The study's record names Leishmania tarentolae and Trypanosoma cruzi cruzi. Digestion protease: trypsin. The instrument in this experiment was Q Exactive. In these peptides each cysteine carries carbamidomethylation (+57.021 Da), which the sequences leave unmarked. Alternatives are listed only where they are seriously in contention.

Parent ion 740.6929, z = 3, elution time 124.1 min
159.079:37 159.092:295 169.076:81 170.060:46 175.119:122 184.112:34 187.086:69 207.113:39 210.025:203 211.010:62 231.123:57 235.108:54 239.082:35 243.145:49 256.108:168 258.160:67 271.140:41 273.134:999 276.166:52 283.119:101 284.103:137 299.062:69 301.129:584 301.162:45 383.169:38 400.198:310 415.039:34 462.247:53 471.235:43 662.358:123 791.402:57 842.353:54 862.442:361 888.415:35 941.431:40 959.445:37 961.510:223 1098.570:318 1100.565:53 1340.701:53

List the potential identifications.
NWVAYMDNKHVAESLWTR (almost certain)

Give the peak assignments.
* 175.119 = y1
* 276.166 = y2
* 462.247 = y3
* 662.358 = y5
* 791.402 = y6
* 862.442 = y7
* 961.510 = y8
* 1098.570 = y9
* 1340.701 = y11
* 301.129 = b2
* 400.198 = b3
* 471.235 = b4
* 283.119 = b2-H2O
* 284.103 = b2-NH3
* 383.169 = b3-NH3
* 273.134 = a2
* 207.113 = int(AY-CO)
* 235.108 = int(AY)
* 243.145 = int(NK)
* 159.092 = imm. W

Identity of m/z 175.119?
m/z 175.119: y1, the last residue (R), charge 1+.

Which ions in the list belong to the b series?
b2, b3 and b4.

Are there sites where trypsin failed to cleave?
It contains 1, located after K9.